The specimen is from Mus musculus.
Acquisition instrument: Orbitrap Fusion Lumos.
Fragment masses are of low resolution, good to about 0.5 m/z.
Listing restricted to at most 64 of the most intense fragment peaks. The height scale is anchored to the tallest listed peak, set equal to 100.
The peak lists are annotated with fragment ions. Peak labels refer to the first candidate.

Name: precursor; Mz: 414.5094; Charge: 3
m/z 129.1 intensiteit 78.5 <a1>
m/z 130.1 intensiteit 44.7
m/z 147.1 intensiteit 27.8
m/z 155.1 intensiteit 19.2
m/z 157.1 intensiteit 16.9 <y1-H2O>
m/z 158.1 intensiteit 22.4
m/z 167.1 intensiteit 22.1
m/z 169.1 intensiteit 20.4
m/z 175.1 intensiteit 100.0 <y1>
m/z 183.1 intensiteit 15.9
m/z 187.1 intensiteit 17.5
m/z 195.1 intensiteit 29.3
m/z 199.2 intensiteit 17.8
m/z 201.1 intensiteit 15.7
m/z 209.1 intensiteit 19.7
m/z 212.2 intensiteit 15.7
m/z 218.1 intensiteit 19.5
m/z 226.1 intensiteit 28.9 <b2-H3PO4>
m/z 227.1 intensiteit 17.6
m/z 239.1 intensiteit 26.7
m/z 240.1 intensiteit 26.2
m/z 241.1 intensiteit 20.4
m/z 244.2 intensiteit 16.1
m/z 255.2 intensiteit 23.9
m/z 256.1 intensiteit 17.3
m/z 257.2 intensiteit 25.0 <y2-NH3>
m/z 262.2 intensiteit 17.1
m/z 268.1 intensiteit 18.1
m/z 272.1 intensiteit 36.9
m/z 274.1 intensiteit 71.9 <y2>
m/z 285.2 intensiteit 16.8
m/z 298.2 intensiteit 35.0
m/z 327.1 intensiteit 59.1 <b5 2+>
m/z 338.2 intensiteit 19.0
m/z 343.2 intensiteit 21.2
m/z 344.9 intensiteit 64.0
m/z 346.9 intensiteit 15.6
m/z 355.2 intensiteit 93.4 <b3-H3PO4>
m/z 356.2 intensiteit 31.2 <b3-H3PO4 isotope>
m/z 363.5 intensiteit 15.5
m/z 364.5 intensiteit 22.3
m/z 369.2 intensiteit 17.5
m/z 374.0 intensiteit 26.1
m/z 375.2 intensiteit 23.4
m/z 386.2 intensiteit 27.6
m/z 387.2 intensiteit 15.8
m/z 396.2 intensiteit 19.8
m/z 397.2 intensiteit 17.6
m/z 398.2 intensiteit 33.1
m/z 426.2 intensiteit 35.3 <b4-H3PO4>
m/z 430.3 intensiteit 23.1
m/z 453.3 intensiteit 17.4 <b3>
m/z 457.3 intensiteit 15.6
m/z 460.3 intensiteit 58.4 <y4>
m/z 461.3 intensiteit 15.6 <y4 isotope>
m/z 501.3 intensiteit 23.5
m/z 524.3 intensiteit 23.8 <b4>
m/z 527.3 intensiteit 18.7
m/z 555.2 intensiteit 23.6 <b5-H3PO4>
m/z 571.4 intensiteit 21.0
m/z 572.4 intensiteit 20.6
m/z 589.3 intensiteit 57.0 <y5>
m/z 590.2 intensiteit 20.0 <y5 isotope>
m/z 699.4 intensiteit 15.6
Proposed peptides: {"RS[Phospho]EAEEGEVR": "confident, 99%"}
Modifications: phosphorylation on S2
Elemental formula: C45H77N16O23P
Theoretical neutral mass: 1240.5085 Da
Precursor error: -1.7 ppm
Explained intensity: 42%
Bond coverage: 6 of 9
Protein match: Band 4.1-like protein 1 (Epb41l1, Q9Z2H5)
Order not fixed by the main ion series: R1-E3, G7-E8